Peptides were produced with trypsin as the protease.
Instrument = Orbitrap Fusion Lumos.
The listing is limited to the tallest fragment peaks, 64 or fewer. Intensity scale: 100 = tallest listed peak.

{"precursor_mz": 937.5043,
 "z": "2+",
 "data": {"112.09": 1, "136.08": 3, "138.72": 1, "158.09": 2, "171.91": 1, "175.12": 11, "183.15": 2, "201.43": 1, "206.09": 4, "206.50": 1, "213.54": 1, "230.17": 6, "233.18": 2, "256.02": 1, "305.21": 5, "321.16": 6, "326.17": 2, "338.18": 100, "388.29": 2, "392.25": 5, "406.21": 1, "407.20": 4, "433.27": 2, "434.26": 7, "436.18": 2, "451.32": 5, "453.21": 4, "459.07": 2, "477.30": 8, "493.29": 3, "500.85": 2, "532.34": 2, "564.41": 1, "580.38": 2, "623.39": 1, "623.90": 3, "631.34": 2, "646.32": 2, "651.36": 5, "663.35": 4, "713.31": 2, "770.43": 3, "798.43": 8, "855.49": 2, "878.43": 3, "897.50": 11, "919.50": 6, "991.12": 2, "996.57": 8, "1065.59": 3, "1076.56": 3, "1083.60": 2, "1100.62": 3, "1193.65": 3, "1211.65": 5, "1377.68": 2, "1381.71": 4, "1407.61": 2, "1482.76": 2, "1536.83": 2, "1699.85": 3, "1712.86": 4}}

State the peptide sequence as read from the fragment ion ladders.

With m/z 937.5043 and charge 2+, the precursor has a neutral mass of 1872.994 Da.

y ladder, starting at 19.018 for water plus a proton, read from the C-terminus:
y1 175.12: +156.10 = R
y2 338.18: +163.06 = Y
y3 453.21: +115.03 = tentatively D
y5 663.35: +210.14 = a gap that may be L/I + P (this step gives no order)
y7 878.43: +215.08 = a gap that may be N + T, or Q + S (this step gives no order)
y9 1076.56: +198.13 = tentatively V + V
y? 1381.71: +305.15 = residues left unassigned
y? 1482.76: +101.05 = T
MH+ - last y ion: 391.24 = S with the terminal +304.21

b series, read from the N-terminus, starting from a proton (1.007):
b1 392.25: +391.24 = S with the terminal +304.21
b2 493.29: +101.04 = T
b4 651.36: +158.07 = a gap that may be A + S, or G + T (this step gives no order)
b5 798.43: +147.07 = F
b6 897.50: +99.07 = V
b7 996.57: +99.07 = V
b8 1083.60: +87.03 = S
b9 1211.65: +128.05 = Q
b? 1536.83: +325.18 = residues left unassigned
Going from the last b ion to the whole peptide (MH+ minus water): 319.16 = a gap that may be R + Y (this step gives no order)

The steps fix (+304.21)-ST(158.07 Da)FVVSQ(210.14 Da)(115.03 Da)YR, where a mass stands for residues that they leave open.

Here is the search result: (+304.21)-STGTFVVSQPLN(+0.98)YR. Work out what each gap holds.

Gap 158.07 -> GT (158.069)
Gap 210.14 -> PL (210.137)
Gap 115.03 -> N(+0.98) (115.027)
The peptide's calculated mass is 1872.991 Da.

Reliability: firm, 99%
Explained peaks:
338.18: y(2)
897.50: b(6)
175.12: y(1)
996.57: b(7)
798.43: b(5)
321.16: y(2)-NH3
392.25: b(1)
305.21: intact tag
1211.65: b(9)
651.36: b(4)
453.21: y(3)
663.35: y(5)
1381.71: y(12)
136.08: Y immonium
1076.56: y(9)
1193.65: b(9)-H2O
770.43: a(5)
1065.59: b(8)-H2O
878.43: y(7)
493.29: b(2)
158.09: y(1)-NH3
436.18: y(3)-NH3
1482.76: y(13)
1536.83: b(12)
646.32: y(5)-NH3
1083.60: b(8)
326.17: internal PLN(+0.98)
112.09: R-NH3 immonium